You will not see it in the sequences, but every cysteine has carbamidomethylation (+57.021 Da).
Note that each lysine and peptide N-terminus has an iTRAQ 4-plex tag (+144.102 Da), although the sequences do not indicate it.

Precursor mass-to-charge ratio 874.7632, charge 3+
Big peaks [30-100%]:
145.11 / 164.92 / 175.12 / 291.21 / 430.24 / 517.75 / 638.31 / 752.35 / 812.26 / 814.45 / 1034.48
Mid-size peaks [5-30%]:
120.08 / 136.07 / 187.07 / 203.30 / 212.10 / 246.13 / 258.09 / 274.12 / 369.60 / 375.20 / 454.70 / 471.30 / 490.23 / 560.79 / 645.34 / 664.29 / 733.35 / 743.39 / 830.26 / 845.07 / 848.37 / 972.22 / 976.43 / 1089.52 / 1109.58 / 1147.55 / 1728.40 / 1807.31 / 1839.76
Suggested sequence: AYMQNPNAIILCIQDGSVDAER
Estimated confidence: 0.99
Elemental formula: C108[13C]3H180N31[15N]O37S2
Monoisotopic mass: 2621.2700 Da
Matched intensity: 36%
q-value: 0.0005
Order not fixed by the main ion series: A1-Q4, P6-A8, I10-C12, G16-V18, A20-E21
Matched peaks:
136.07,Imm-Y
145.11,tag ion
175.12,y(1)
375.20,y(3)
490.23,y(4)
638.31,b(4)
733.35,y(7)
752.35,b(5)
848.37,y(8)
976.43,y(9)
1034.48,b(8)
1089.52,y(10)
1147.55,b(9)

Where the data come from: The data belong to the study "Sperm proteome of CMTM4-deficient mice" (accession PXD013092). Material from Mus musculus was analysed. Sample details: material: sperm; itraq mix: Cmtm4 knockout and wild type. Proteolytic enzyme: trypsin. The spectra were recorded on Q Exactive.